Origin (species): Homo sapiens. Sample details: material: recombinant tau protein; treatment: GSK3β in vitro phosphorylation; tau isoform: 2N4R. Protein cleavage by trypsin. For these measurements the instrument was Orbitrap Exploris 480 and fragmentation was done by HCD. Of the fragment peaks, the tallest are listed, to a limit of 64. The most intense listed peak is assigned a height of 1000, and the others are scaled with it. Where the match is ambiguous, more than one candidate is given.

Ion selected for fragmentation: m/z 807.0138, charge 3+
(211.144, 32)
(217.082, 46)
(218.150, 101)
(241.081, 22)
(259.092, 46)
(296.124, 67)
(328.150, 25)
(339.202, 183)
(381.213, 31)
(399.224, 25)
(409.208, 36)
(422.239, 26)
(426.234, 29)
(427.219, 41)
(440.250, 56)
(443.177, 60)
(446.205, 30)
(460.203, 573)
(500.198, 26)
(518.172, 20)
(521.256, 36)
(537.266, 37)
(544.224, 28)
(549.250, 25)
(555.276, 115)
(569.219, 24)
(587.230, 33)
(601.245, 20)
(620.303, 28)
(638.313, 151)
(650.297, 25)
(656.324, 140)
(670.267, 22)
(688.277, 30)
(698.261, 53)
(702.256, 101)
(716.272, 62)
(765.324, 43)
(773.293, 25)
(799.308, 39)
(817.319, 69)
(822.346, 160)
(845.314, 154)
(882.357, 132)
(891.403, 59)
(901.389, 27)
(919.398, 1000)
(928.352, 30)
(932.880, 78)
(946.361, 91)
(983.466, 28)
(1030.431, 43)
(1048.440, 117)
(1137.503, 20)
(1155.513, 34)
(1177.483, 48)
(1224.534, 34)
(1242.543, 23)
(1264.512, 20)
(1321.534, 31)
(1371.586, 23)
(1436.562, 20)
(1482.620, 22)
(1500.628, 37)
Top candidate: ESPLQTPTEDGSEEPGS(fo)ETSDAK
Match confidence: fair
Ions assigned: {"211.144": "int. PL", "217.082": "b2+", "218.150": "y2+", "241.081": "int. EE-H2O", "259.092": "int. EE", "296.124": "b3-H2O+", "328.150": "int. PTE", "339.202": "int. PLQ", "399.224": "a4+", "409.208": "b4-H2O+", "426.234": "int. SPLQ", "427.219": "b4+", "440.250": "int. PLQT", "443.177": "int. PTED", "460.203": "y9++", "500.198": "int. PTEDG", "521.256": "y5+", "537.266": "b5-H2O+", "555.276": "b5+", "587.230": "int. PTEDGS", "638.313": "b6-H2O+", "650.297": "y6+", "656.324": "b6+", "765.324": "y7+", "822.346": "y8+", "882.357": "y17++", "901.389": "y9-H2O+", "919.398": "y9+", "932.880": "y18++", "983.466": "b9+", "1030.431": "y10-H2O+", "1048.440": "y10+", "1137.503": "b11-H2O+", "1155.513": "b11+", "1177.483": "y11+", "1224.534": "b12-H2O+", "1242.543": "b12+", "1264.512": "y12+", "1321.534": "y13+", "1371.586": "b13+", "1436.562": "y14+", "1482.620": "b14-H2O+", "1500.628": "b14+"}